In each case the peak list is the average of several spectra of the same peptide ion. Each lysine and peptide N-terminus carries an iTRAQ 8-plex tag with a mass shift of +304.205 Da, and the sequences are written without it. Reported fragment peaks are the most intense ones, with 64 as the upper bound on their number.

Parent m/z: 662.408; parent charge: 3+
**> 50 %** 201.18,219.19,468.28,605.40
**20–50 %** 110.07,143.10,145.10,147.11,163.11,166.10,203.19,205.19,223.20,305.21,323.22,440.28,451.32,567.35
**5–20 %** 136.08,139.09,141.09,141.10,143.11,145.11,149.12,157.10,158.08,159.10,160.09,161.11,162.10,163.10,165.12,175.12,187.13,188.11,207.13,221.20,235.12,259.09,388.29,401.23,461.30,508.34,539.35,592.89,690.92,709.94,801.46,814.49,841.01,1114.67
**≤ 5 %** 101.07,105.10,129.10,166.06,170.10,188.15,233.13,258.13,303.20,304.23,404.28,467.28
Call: YVPHFKPGK, 0.99
Modifications: only the fixed ones
Explained intensity: 34%
Protein's organism: Escherichia coli
Residues whose order the peaks leave open: P3-H4, F5-K6
Labelled peaks: 468.28 is b1 | 605.40 is y3 | 110.07 is H immonium | 567.35 is b2 | 305.21 is cleaved tag | 451.32 is y1 | 440.28 is a1 | 709.94 is y7(2+) | 136.08 is Y immonium | 539.35 is a2 | 814.49 is int PHFK | 401.23 is b4(2+) | 508.34 is y2 | 592.89 is y5(2+) | 801.46 is b4 | 690.92 is b6(2+) | 303.20 is y3(2+)

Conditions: Organism of origin: Escherichia coli. Fragmentation was done with HCD.